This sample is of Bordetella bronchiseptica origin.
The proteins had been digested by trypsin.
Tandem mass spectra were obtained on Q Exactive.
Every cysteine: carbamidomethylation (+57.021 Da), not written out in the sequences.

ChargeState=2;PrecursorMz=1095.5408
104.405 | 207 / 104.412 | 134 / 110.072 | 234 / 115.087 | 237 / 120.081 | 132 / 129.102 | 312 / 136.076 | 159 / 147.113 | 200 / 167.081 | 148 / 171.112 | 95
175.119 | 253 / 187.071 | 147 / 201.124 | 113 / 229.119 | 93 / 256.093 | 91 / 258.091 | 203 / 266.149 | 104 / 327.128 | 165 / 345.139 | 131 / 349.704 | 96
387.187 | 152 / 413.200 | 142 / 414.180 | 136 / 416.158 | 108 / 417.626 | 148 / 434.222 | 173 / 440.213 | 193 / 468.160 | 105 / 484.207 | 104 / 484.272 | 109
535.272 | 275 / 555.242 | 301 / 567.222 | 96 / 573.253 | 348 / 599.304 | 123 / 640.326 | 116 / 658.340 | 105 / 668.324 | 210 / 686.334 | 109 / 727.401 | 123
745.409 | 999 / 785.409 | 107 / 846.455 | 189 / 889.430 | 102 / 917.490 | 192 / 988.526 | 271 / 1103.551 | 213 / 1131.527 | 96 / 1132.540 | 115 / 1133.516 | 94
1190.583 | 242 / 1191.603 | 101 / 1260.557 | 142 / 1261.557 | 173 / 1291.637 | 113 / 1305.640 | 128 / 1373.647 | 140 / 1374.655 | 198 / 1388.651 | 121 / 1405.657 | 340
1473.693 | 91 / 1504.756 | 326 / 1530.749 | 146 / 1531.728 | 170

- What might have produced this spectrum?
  {"ADGTLDIVNTSN(deam)AATPLTTADK": "99%"}

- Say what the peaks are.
  129.102 y(1)-H2O
147.113 y(1)
187.071 b(2)
201.124 int LD-CO
229.119 int LD
327.128 b(4)-H2O
345.139 b(4)
387.187 int DGTL
434.222 y(4)
440.213 b(5)-H2O
484.272 int PLTTA
535.272 y(5)
555.242 b(6)-H2O
573.253 b(6)
599.304 int PLTTAD
658.340 a(7)
668.324 b(7)-H2O
686.334 b(7)
727.401 y(7)-H2O
745.409 y(7)
785.409 b(8)
846.455 y(8)
917.490 y(9)
988.526 y(10)
1103.551 y(11)
1190.583 y(12)
1291.637 y(13)
1388.651 y(14)-NH3
1504.756 y(15)

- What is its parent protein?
  Superoxide dismutase (sodB, A0A0H3LL25), residues 130 to 151.

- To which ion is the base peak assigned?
  For m/z 745.409, the assignment is y(7): the last 7 residues (PLTTADK), charge 1+.

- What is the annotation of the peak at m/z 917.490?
  The ion at m/z 917.490 is y(9), corresponding to the last 9 residues (ATPLTTADK), charge 1+.